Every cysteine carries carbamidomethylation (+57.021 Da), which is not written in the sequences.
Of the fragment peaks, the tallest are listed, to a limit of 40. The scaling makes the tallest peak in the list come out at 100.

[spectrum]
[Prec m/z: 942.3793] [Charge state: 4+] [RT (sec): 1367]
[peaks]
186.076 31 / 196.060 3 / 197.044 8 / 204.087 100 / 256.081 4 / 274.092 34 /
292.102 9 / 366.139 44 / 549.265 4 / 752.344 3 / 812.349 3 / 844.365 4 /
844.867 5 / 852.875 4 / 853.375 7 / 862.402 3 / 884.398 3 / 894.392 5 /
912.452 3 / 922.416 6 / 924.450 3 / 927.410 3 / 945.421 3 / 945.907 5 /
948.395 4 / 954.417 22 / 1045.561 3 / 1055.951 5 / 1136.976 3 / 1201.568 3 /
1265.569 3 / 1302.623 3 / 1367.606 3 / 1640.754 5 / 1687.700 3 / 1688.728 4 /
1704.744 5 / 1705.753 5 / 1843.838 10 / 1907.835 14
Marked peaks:
186.076 HexNAc-H2O oxonium
204.087 HexNAc oxonium
274.092 NeuAc-H2O oxonium
292.102 NeuAc oxonium
366.139 HexHexNAc oxonium
549.265 y4
752.344 y12++
812.349 Y4+++
852.875 Y0++
853.375 Y0++ 13C
884.398 y7-CH4SO
948.395 y7
954.417 Y1++
1055.951 Y2++
1136.976 Y3++
1201.568 y10-CH4SO
1265.569 y10
1302.623 y11-CH4SO
1704.744 Y0
1705.753 Y0 13C
1907.835 Y1
Best candidate: SN(+2059.73)HTGFLHM(+15.99)DCEIK picked at isotope +2 [probable, 90%]
Modifications: an N-glycan of composition HexNAc4Hex5Fuc1NeuAc1 on N2 and oxidation on M9
Molecular formula: C150H238N26O81S2
Share of listed intensity explained: 79%
Cleavages seen: 4 of 13
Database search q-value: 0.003
Observed mass: 3765.488 Da (M+2 peak)

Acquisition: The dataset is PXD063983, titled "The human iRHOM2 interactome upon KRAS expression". Organism: Homo sapiens. Peptides were generated by digestion with trypsin. Run on Q Exactive, fragmented with HCD.